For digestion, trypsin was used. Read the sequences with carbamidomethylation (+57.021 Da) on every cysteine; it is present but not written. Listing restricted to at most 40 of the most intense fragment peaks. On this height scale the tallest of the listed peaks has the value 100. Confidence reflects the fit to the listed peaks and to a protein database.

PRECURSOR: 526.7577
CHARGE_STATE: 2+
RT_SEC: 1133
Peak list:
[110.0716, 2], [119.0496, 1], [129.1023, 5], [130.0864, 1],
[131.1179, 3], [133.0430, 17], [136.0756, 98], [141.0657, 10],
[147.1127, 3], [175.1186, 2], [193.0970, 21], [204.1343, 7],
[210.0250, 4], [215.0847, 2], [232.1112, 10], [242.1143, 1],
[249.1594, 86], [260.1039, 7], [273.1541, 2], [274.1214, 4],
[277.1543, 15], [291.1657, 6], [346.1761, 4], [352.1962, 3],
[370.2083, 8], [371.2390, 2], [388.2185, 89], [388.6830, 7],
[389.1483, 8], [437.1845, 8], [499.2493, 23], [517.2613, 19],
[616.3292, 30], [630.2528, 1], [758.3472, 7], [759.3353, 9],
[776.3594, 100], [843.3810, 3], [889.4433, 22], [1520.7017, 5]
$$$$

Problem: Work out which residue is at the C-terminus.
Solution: Lysine [K].

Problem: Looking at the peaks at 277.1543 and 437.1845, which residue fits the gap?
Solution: The distance between the peaks is 160.0302, which fits the residue mass of cysteine (C) with carbamidomethylation, 160.0306.

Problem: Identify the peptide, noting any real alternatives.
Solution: YLCVEPSGK
Conf.: confident
Not ruled out: none found

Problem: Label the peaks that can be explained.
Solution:
147.11: y1 +K
204.13: y2 +G
291.17: y3 +S
388.22: y4 +P
517.26: y5 +E
616.33: y6 +V
776.36: y7 +C
388.68: y7++
889.44: y8 +L
277.15: b2 +YL
437.18: b3 +C
129.10: y1-H2O
130.09: y1-NH3
273.15: y3-H2O
370.21: y4-H2O
499.25: y5-H2O
758.35: y7-H2O
759.34: y7-NH3
249.16: a2
232.11: internal CV-CO
242.11: internal PSG
260.10: internal CV
274.12: internal LC
389.15: internal CVE
133.04: imm C(cam)
136.08: imm Y

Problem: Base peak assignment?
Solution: The peak at m/z 776.3594 belongs to y7, i.e. the last 7 residues (CVEPSGK), charge 1+.